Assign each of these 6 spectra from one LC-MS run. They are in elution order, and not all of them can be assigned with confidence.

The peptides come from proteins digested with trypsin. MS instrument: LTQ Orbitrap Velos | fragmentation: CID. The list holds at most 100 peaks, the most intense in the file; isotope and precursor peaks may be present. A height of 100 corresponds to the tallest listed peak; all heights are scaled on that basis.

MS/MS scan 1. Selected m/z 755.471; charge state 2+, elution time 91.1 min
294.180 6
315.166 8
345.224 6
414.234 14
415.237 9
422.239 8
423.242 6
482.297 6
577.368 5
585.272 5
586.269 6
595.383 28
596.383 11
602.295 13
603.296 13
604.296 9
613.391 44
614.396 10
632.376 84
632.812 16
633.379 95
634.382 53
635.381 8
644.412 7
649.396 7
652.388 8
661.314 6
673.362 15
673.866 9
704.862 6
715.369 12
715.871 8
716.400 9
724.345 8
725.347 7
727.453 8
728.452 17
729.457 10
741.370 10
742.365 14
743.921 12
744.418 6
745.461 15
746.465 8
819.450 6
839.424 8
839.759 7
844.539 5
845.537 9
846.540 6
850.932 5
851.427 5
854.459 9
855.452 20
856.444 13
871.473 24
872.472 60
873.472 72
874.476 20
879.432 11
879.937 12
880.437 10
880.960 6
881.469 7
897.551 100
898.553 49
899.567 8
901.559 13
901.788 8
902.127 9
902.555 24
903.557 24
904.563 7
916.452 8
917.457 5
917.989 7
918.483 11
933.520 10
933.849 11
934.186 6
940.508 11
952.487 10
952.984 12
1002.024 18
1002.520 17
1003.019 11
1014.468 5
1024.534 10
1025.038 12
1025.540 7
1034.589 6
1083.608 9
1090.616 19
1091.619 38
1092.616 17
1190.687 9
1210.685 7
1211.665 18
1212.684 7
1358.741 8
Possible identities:
  VLLSSIPGVAITAIR (possible, 60%)
What each peak is:
mz,ion
482.297,b5-H2O
595.383,b6-H2O
596.383,b6-H2O iso1
613.391,b6
614.396,b6 iso1
644.412,y6
649.396,y13^2+
897.551,y9
898.553,y9 iso1

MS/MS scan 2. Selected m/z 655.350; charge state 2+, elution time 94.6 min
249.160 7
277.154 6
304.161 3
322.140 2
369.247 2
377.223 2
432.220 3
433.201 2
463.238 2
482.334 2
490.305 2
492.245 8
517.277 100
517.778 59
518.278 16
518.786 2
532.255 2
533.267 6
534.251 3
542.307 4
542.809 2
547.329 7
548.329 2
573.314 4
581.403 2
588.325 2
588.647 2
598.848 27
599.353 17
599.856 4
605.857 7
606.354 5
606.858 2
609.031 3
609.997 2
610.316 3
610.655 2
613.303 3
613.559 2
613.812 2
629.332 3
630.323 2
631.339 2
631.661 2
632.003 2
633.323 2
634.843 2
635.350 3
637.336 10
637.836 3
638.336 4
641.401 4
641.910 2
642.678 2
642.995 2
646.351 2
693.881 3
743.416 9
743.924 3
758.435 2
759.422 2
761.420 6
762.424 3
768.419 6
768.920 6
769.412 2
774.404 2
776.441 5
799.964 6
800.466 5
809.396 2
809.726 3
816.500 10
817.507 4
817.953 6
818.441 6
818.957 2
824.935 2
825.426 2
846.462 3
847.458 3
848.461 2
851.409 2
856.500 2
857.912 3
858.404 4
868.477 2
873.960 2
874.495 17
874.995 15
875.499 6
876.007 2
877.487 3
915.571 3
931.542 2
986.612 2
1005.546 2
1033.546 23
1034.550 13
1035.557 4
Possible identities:
  AFMLSLLTQER via the M+1 peak (possible, 55%)
What each peak is:
mz,ion
304.161,y2
432.220,y3
463.238,b4
532.255,b5-H2O
533.267,y4
629.332,y5-NH3
646.351,y5
758.435,b7-H2O
776.441,b7
846.462,y7
847.458,y7 iso1
848.461,y7 iso2
877.487,b8
1005.546,b9

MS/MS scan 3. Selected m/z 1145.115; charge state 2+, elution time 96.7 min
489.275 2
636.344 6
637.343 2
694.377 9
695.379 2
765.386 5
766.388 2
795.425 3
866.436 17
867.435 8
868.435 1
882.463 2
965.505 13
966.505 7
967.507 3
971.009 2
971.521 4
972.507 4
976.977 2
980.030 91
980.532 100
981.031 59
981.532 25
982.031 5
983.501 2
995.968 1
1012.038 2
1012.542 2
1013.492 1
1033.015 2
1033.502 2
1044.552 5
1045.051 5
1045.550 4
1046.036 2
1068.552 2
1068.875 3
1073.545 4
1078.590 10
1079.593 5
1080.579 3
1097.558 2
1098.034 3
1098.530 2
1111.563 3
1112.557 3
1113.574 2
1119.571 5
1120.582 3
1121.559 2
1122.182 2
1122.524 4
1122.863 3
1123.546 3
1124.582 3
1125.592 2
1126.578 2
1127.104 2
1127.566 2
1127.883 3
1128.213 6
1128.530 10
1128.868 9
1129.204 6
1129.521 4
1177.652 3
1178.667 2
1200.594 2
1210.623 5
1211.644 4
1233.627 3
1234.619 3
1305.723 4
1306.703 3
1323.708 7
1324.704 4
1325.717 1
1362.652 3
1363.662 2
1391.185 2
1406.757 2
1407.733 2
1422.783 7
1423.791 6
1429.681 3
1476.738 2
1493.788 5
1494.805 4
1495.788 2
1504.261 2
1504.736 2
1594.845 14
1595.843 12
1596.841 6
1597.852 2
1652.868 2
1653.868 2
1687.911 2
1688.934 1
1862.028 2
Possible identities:
  VTEPPGITSTQVIVTEFSNIR via the M+1 peak (confident, 99%)
What each peak is:
mz,ion
489.275,y4
636.344,y5
637.343,y5 iso1
694.377,b7
695.379,b7 iso1
765.386,y6
766.388,y6 iso1
795.425,b8
866.436,y7
867.435,y7 iso1
868.435,y7 iso2
882.463,b9
965.505,y8
966.505,y8 iso1
967.507,y8 iso2
971.009,y18-H2O^2+
971.521,y18-NH3^2+
980.030,y18^2+
980.532,y18^2+ iso1
981.031,y18^2+ iso2
981.532,y18^2+ iso3
983.501,b10
1044.552,y19^2+
1045.051,y19^2+ iso1
1045.550,y19^2+ iso2
1078.590,y9
1079.593,y9 iso1
1111.563,b11
1112.557,b11 iso1
1177.652,y10
1210.623,b12
1305.723,y11
1306.703,b13-NH3
1323.708,b13
1324.704,b13 iso1
1325.717,b13 iso2
1406.757,y12
1422.783,b14
1423.791,b14 iso1
1493.788,y13
1494.805,y13 iso1
1594.845,y14
1595.843,y14 iso1
1596.841,y14 iso2
1597.852,y14 iso3
1652.868,b16
1653.868,b16 iso1
1862.028,y17

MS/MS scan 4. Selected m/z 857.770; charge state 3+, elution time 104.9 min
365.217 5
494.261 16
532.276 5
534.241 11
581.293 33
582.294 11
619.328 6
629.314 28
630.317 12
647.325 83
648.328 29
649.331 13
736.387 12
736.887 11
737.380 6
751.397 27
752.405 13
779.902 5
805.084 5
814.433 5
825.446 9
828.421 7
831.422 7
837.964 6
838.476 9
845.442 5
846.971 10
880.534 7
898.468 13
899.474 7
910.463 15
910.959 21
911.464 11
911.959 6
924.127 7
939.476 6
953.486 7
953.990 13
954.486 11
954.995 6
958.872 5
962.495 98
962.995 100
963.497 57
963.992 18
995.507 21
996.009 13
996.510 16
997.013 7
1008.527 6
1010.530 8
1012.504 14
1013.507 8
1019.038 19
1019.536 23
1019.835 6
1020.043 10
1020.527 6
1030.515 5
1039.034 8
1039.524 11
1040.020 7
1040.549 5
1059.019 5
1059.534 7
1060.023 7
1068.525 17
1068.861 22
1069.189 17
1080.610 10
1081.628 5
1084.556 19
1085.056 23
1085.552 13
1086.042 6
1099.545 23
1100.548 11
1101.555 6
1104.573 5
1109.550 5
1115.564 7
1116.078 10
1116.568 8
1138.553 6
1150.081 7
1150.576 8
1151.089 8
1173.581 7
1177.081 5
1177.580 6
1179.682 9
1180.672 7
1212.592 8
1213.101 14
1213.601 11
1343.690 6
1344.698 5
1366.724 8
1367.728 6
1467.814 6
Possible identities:
  GTLMMIPANTLTAGVSNFGISEFAK via the M+1 peak (confident, 99%)
What each peak is:
mz,ion
365.217,y3
494.261,y4
534.241,b5
581.293,y5
582.294,y5 iso1
619.328,a6
629.314,b6-H2O
630.317,b6-H2O iso1
647.325,b6
648.328,b6 iso1
649.331,b6 iso2
751.397,y7
752.405,y7 iso1
898.468,y8
899.474,y8 iso1
953.486,y19-H2O^2+
953.990,y19-NH3^2+
954.486,y19-NH3^2+ iso1
954.995,y19-NH3^2+ iso2
962.495,y19^2+
962.995,y19^2+ iso1
963.497,y19^2+ iso2
963.992,y19^2+ iso3
1010.530,y20-NH3^2+
1012.504,y9
1013.507,y9 iso1
1019.038,y20^2+
1019.536,y20^2+ iso1
1020.043,y20^2+ iso2
1030.515,b10
1084.556,y21^2+
1085.056,y21^2+ iso1
1085.552,y21^2+ iso2
1099.545,y10
1100.548,y10 iso1
1101.555,y10 iso2
1150.081,y22^2+
1150.576,y22^2+ iso1

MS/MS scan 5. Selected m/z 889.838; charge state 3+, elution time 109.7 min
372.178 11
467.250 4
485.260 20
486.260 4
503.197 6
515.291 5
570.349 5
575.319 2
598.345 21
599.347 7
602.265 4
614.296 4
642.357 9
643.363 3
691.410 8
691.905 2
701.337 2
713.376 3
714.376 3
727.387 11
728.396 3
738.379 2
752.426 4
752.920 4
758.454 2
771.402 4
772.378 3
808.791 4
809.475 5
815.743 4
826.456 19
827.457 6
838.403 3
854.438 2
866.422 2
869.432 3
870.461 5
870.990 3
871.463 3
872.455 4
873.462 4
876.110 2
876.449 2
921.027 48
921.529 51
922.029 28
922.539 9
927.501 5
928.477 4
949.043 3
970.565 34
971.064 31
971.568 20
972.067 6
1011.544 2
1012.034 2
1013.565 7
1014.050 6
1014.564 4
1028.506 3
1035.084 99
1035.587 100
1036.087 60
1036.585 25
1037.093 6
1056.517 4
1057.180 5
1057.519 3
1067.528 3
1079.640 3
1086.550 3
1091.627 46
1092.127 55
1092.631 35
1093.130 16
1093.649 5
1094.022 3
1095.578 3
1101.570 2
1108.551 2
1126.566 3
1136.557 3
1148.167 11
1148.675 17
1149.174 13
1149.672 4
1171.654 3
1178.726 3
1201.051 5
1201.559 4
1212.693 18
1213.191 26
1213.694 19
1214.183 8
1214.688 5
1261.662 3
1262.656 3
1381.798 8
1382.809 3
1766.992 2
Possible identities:
  IEELIEVPVTILSTGVGREETLIR via the M+1 peak (probable, 90%)
What each peak is:
mz,ion
372.178,b3
467.250,b4-H2O
485.260,b4
486.260,b4 iso1
570.349,a5
598.345,b5
599.347,b5 iso1
727.387,b6
728.396,b6 iso1
808.791,y22^3+
826.456,b7
827.457,b7 iso1
921.027,y17^2+
921.529,y17^2+ iso1
922.029,y17^2+ iso2
922.539,y17^2+ iso3
970.565,y18^2+
971.064,y18^2+ iso1
971.568,y18^2+ iso2
972.067,y18^2+ iso3
1035.084,y19^2+
1035.587,y19^2+ iso1
1036.087,y19^2+ iso2
1036.585,y19^2+ iso3
1091.627,y20^2+
1092.127,y20^2+ iso1
1092.631,y20^2+ iso2
1093.130,y20^2+ iso3
1148.167,y21^2+
1148.675,y21^2+ iso1
1149.174,y21^2+ iso2
1149.672,y21^2+ iso3
1212.693,y22^2+
1213.191,y22^2+ iso1
1213.694,y22^2+ iso2

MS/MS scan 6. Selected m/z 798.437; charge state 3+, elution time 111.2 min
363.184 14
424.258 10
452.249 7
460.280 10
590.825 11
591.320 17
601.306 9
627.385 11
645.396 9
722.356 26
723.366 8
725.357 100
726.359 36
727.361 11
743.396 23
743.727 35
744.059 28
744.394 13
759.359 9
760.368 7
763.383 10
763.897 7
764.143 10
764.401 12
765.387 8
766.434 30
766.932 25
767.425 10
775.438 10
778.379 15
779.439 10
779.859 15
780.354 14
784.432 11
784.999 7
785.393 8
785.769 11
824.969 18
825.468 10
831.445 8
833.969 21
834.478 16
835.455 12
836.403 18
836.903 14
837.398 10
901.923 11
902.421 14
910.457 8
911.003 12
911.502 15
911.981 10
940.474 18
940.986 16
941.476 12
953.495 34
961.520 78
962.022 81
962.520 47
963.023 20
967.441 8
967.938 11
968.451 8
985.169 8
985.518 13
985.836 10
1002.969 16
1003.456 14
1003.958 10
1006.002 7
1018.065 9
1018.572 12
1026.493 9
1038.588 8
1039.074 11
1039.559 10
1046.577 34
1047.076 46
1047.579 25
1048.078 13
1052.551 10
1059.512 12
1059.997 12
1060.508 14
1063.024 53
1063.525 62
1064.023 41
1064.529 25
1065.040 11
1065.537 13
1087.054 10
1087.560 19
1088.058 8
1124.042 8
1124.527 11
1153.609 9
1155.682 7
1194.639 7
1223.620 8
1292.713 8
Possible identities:
  EGIGITDVLEAIVTRVPPPSGDR via the M+2 peak (probable, 90%)
What each peak is:
mz,ion
363.184,y7^2+
452.249,b5-H2O
590.825,y11^2+
725.357,y7
726.359,y7 iso1
727.361,y7 iso2
775.438,b15-H2O^2+
784.432,b15^2+
785.393,b8
824.969,b16-H2O^2+
825.468,b16-H2O^2+ iso1
833.969,b16^2+
834.478,b16^2+ iso1
911.003,y17^2+
911.502,y17^2+ iso1
961.520,y18^2+
962.022,y18^2+ iso1
962.520,y18^2+ iso2
963.023,y18^2+ iso3
1018.065,y19^2+
1018.572,y19^2+ iso1
1046.577,y20^2+
1047.076,y20^2+ iso1
1047.579,y20^2+ iso2
1048.078,y20^2+ iso3
1292.713,b13-H2O